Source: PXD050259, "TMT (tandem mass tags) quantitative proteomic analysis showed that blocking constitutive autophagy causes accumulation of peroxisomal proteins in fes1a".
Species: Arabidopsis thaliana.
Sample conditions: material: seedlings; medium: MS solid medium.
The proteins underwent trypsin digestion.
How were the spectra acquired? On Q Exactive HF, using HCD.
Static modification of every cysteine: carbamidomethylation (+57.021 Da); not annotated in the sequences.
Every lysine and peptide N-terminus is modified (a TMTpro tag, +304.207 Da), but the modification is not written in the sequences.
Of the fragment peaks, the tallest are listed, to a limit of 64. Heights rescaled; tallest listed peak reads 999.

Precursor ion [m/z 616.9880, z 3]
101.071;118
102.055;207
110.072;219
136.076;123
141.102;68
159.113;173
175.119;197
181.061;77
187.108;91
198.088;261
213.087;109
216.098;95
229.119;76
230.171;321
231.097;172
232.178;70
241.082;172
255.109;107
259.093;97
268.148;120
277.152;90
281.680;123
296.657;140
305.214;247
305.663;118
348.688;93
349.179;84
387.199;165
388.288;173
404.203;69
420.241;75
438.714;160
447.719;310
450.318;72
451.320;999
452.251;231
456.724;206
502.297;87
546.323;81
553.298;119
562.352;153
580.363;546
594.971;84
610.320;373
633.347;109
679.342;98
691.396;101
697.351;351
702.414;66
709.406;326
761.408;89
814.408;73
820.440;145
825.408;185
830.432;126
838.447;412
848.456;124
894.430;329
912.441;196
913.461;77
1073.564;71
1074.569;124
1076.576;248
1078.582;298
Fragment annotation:
451.32 → y1
580.36 → y2
709.41 → y3
838.45 → y4
452.25 → b1
553.30 → b2
610.32 → b3
697.35 → b4
825.41 → b5
912.44 → b6
562.35 → y2-H2O
281.68 → y2-H2O^2
691.40 → y3-H2O
820.44 → y4-H2O
546.32 → b3-CH4SO
679.34 → b4-H2O
761.41 → b5-CH4SO
894.43 → b6-H2O
159.11 → internal-SV-CO
187.11 → internal-SV
198.09 → internal-SQ-H2O
216.10 → internal-SQ
229.12 → internal-VE
231.10 → internal-EE-CO
241.08 → internal-EE-H2O
259.09 → internal-EE
101.07 → imm Q
102.06 → imm E
305.21 → cleaved tag
Peptide: M[+15.9949]TGSQSVEEEK
Conf.: firm, 99%
Theoretical neutral mass: 1847.9432 Da
Share of listed intensity explained: 59%
Bond coverage: 10 of 10
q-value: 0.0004
Organism: Arabidopsis thaliana
Measured neutral mass: 1847.942 Da
Residues whose order the peaks leave open: none